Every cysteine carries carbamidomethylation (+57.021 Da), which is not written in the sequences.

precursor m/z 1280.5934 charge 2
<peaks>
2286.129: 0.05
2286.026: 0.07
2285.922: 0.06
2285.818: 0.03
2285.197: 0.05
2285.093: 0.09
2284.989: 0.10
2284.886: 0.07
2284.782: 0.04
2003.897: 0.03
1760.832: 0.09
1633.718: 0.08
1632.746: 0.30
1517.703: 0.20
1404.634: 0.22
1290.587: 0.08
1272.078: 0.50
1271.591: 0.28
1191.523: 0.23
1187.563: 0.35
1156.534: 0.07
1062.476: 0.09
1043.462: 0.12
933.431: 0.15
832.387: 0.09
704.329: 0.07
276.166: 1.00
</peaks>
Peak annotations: y2+ at 276.17 | y7+ at 704.33 | y9+ at 832.39 | y10+ at 933.43 | b9+ at 1043.46 | y11+ at 1062.48 | b10+ at 1156.53 | y22++ at 1187.56 | y12+ at 1191.52 | precursor-H2O++ at 1271.59 | precursor-NH3++ at 1272.08 | y13+ at 1290.59 | y14+ at 1404.63 | y15+ at 1517.70 | y16+ at 1632.75 | y17+ at 1760.83 | y19+ at 2003.90 | b22+ at 2284.99
Top candidate: ADEQLNEKDLNVEETGAGNAADTR
Reliability: confident, 99%
Runners-up: -
Modified residues: none | Precursor mass error: +1.5 ppm | Explained intensity: 88% | Backbone bonds with an ion: 13 of 23 | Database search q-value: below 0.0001 | Protein: Protein GrpE (grpE, Q88DU1) | Protein positions: 2-25 | Neutral mass: 2559.172 Da | Order not fixed by the main ion series: A1-D2, E3-L5, N6-E7, G16-A17, G18-D22, T23-R24

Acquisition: The sample was sourced from Pseudomonas putida KT2440. Experimental condition: strain: PaW85 (KT2440 isogenic); material: whole cells; genotype: wild type; medium: M9 glucose + casamino acids; time: mid-log phase. Digested with trypsin. Tandem mass spectra were obtained on LTQ Orbitrap XL.